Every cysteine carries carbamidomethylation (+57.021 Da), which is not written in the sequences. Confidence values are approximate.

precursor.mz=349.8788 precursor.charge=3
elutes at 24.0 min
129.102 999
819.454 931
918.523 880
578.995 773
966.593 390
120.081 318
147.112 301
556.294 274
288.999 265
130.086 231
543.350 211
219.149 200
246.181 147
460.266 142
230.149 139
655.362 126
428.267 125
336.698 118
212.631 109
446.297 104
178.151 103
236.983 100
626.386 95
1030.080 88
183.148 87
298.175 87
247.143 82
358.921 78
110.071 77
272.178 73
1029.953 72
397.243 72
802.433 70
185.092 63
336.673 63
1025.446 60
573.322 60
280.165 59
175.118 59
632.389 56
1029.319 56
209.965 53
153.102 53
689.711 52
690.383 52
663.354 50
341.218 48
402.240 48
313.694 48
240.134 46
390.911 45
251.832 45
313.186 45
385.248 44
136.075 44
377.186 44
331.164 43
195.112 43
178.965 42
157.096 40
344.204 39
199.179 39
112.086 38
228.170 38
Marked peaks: y1 147.112; y2 246.181; y4 446.297; y5 543.350; y5^2 272.178; y6 690.383; y8^2 460.266; b2 230.149; y1-H2O 129.102; y1-NH3 130.086; y2-H2O 228.170; y6-CH4SO 626.386; y8-CH4SO^2 428.267; b3-NH3 341.218; b6-NH3^2 336.673; parent-NH3^3 344.204
Top hit: KTKM[Oxidation]PSLVK
Confidence in the match: 0.99
Molecular formula: C46H86N12O13S
Calculated monoisotopic mass: 1046.6158 Da
Explained intensity: 30%
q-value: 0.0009
Protein: Formin-binding protein 4 (FNBP4, Q8N3X1)
Position in protein: 940-948
Observed mass: 1046.615 Da
Residues the ladder does not order: S6-L7

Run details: The material is from Homo sapiens. Recorded for this sample: strain: Jurkat; material: cells; health: T-cell acute lymphoblastic leukemia; treatment: lysis with sodium deoxycholate; dose: 0.25% (w/v); extract: HLA class I immunoprecipitation (W6/32); fraction: pooled even fractions. Prep note: protease digestion skipped. Mass spectrometer: Orbitrap Fusion Lumos.